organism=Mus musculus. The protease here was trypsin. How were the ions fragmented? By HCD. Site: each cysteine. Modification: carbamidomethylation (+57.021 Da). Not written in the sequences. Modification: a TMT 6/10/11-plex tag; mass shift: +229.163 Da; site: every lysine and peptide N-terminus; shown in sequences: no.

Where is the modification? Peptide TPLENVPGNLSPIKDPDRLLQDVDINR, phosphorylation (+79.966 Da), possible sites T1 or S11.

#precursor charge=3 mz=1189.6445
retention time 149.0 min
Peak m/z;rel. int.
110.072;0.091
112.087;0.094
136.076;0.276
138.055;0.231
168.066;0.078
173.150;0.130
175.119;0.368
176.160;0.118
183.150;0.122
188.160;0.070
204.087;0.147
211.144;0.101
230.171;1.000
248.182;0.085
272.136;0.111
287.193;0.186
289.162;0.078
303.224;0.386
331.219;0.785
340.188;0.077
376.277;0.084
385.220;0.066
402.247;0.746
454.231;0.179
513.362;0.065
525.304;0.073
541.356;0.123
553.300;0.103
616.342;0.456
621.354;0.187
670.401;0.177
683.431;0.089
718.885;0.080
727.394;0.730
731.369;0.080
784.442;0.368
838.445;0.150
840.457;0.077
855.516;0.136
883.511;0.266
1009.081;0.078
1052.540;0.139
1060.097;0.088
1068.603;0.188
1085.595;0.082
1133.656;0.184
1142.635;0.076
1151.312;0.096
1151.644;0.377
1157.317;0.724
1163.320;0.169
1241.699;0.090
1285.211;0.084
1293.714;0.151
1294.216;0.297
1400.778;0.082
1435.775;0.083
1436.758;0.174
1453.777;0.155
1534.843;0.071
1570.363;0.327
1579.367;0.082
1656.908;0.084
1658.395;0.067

Result: site S11, TPLENVPGNLS[+79.9663]PIKDPDRLLQDVDINR. A modification at S11 accounts for b_1 at 331.219, b_5 at 784.442 and b_6 at 883.511, whereas one at T1 does not.

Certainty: high
Marked peaks: 230.171 = tag ion; 331.219 = b_1; 402.247 = y_3; 727.394 = y_12++; 616.342 = y_5; 303.224 = a_1; 784.442 = b_5; 175.119 = y_1; 1294.216 = y_21-H3PO4++ 13C; 883.511 = b_6; 1068.603 = y_16++; 621.354 = y_10++; 454.231 = internal PLEN; 670.401 = b_4; 1436.758 = y_12-NH3; 1453.777 = y_12; 1293.714 = y_21-H3PO4++; 855.516 = a_6; 541.356 = b_3; 183.150 = internal PL-CO; 272.136 = y_2-NH3; 553.300 = internal PLENV; 211.144 = internal PL; 112.087 = R-NH3 immonium; 1241.699 = y_10; 683.431 = internal PIKD; 1060.097 = y_16-NH3++; 1435.775 = y_12-H2O; 1085.595 = y_9; 718.885 = y_12-NH3++; 731.369 = y_6; 289.162 = y_2; 340.188 = internal PLE; 385.220 = y_3-NH3; 513.362 = a_3